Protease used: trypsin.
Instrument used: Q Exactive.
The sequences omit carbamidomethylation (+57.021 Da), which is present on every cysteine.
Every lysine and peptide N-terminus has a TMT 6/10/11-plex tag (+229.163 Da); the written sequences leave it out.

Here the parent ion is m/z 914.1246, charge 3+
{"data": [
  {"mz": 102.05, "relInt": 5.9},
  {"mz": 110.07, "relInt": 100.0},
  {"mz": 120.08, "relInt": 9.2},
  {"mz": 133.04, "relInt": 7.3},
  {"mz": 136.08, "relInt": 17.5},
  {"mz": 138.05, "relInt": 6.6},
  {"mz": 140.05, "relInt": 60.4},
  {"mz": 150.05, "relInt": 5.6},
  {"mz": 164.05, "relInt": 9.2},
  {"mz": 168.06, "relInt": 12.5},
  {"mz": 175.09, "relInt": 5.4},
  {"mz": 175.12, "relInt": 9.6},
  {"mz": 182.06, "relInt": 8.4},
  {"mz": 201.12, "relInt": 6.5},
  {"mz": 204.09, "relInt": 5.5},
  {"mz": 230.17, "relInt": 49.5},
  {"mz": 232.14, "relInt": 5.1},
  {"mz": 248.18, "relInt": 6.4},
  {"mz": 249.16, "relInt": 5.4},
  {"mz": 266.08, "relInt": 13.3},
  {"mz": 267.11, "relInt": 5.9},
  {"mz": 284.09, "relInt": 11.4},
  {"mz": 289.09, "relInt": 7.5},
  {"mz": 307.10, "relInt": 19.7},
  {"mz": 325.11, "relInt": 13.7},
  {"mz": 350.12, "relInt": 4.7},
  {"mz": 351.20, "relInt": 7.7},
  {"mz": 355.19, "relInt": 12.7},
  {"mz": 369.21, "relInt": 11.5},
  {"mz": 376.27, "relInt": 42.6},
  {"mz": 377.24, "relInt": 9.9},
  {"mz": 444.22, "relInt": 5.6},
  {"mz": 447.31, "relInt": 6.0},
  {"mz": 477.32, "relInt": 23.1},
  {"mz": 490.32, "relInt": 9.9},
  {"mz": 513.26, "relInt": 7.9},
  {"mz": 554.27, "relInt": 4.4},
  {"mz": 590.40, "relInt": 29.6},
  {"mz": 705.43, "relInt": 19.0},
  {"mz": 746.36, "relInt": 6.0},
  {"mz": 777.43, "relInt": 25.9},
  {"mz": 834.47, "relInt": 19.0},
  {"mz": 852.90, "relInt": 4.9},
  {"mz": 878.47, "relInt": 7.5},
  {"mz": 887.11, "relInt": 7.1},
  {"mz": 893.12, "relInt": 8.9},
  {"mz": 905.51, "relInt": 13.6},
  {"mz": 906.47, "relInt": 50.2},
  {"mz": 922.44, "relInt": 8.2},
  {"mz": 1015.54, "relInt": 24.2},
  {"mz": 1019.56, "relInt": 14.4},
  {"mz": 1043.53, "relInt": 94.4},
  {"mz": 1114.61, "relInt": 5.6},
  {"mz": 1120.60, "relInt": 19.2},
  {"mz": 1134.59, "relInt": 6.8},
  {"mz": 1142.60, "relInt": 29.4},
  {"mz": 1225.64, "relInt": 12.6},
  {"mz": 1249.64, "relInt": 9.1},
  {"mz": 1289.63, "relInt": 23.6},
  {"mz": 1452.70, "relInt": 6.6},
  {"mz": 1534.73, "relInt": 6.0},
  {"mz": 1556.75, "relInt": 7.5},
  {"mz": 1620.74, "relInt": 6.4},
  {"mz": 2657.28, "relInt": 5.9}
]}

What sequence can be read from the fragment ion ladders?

Precursor at m/z 914.1246 and 3+, hence neutral mass 2739.352 Da.

y series from the C-terminal end, starting value H2O + H+ (19.018):
y1 376.27: +357.25 = K(+229.16)
y2 477.32: +101.05 = T
y3 590.40: +113.08 = L/I
y4 705.43: +115.03 = D
y5 834.47: +129.04 = E
y6 905.51: +71.04 = A
y7 1019.56: +114.05 = N
y8 1120.60: +101.04 = T
y9 1249.64: +129.04 = E
Going from the last y ion to the whole peptide (MH+): 1490.72 = an unresolved gap

b ladder, read from the N-terminal end, beginning with a proton (1.007):
b1 377.24: +376.23 = F with the terminal +229.16
b2 490.32: +113.08 = L/I
b ion 777.43: +287.11 = a gap (could be T + W, in either order)
b ion 906.47: +129.04 = E
b ion 1043.53: +137.06 = H
b ion 1142.60: +99.07 = V
b ion 1289.63: +147.03 = M(+15.99)
b ion 1620.74: +331.11 = an unresolved gap

From b 1289.63, y 1249.64 and the neutral mass: 202.10 = a gap (could be A + M, or T + T, in either order)

These steps get as far as FL[287.11]EHVM(ox)[202.10]ETNAEDLTK, leaving the gaps open. Mass does not tell L from I, so L stands for either.

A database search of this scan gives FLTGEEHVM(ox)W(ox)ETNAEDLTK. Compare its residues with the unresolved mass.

287.11: TGE, 287.112 by calculation
202.10: W(ox), 202.074 by calculation
Calculated mass 2739.347 Da; observed 2739.352 Da.

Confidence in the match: 0.90
Fragment assignments:
mz,ion
376.27,y1+
477.32,y2+
590.40,y3+
705.43,y4+
834.47,y5+
905.51,y6+
1019.56,y7+
1120.60,y8+
1249.64,y9+
377.24,b1+
490.32,b2+
777.43,b5+
906.47,b6+
1043.53,b7+
1142.60,b8+
1289.63,b9+
746.36,b10++
1620.74,b11+
513.26,b7-H2O++
1225.64,b9-CH4SO+
1556.75,b11-CH4SO+
878.47,a6+
1015.54,a7+
1114.61,a8+
267.11,int EH
350.12,int M(ox)W(ox)
102.05,Imm-E
110.07,Imm-H
120.08,Imm-F
230.17,tag ion